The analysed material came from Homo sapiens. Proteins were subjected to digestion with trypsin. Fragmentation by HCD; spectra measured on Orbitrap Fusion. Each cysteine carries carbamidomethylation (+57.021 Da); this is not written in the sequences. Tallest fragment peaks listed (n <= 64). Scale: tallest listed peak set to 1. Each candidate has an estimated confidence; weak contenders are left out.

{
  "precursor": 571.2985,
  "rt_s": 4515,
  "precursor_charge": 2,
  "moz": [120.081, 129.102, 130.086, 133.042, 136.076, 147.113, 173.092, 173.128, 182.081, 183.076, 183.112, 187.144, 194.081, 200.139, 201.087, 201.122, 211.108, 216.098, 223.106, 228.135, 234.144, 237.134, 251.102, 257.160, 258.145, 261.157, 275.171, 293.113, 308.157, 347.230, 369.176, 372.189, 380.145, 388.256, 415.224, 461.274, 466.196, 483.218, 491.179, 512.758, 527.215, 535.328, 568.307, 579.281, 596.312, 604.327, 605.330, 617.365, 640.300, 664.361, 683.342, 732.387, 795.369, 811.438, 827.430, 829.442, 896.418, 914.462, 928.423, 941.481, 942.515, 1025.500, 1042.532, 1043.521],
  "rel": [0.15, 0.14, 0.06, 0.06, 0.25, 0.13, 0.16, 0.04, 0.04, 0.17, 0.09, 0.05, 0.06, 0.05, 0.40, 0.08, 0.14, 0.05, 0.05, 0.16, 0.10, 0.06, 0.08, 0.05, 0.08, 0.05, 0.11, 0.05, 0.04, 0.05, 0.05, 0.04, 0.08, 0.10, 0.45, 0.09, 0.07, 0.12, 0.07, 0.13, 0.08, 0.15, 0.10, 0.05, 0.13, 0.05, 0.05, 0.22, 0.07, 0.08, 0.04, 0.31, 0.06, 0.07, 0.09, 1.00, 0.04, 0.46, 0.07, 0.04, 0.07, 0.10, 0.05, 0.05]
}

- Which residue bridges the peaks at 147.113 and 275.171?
  The peaks are 128.058 apart, matching glutamine (Q) with residue mass 128.059.

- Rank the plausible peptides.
  * VQSYEFLQK (confidence 99%)

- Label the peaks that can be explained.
  914.462 y7
136.076 immonium Y
228.135 b2
535.328 y4
120.081 immonium F
129.102 y1-H2O
211.108 b2-NH3
147.113 y1
512.758 y8-H2O++
275.171 y2
1025.500 y8-NH3
388.256 y3
827.430 y6
258.145 y2-NH3
664.361 y5
380.145 int SYE
527.215 int SYEF
130.086 y1-NH3
1042.532 y8
200.139 a2
257.160 y2-H2O
Likely also present: EALPDGVNISK/2 at m/z 571.81, with b2 201.087, y2 234.144, y3 347.230, y4 461.274, y6 617.365, y7 732.387, y8 829.442